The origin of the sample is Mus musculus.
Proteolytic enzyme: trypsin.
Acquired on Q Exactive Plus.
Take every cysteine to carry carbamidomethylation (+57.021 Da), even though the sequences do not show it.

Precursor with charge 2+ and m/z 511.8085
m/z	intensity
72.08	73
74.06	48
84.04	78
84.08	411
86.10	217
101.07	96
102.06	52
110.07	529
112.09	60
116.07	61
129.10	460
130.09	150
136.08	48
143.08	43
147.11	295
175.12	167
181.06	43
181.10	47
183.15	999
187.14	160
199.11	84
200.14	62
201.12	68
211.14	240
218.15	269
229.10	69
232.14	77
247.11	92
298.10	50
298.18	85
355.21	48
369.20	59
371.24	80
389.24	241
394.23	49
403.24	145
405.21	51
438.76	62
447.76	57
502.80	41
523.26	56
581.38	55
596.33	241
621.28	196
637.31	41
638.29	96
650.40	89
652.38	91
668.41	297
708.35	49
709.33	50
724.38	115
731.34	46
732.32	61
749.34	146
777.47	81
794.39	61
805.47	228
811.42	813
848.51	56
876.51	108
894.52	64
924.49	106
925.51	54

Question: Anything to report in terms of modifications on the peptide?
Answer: The answer is no.

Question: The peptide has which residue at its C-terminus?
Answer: That is lysine (K).

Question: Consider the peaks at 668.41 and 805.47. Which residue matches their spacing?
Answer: With a residue mass of 137.06, histidine (H) matches the gap of 137.06.

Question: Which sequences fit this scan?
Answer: TLRPLSHAK
Probability: 99%
Competing matches: -

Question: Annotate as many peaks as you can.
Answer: 74.06 a1+; 84.08 K-NH3 immonium; 86.10 L/I immonium; 110.07 H immonium; 112.09 R-NH3 immonium; 129.10 y1-H2O+; 130.09 y1-NH3+; 147.11 y1+; 187.14 a2+; 200.14 y2-H2O+; 201.12 y2-NH3+; 218.15 y2+; 298.18 internal PLS; 355.21 y3+; 371.24 b3+; 394.23 b7-H2O++; 403.24 b7++; 438.76 b8++; 502.80 precursor-H2O++; 581.38 b5+; 650.40 b6-H2O+; 652.38 y6+; 668.41 b6+; 777.47 a7+; 805.47 b7+; 848.51 a8+; 876.51 b8+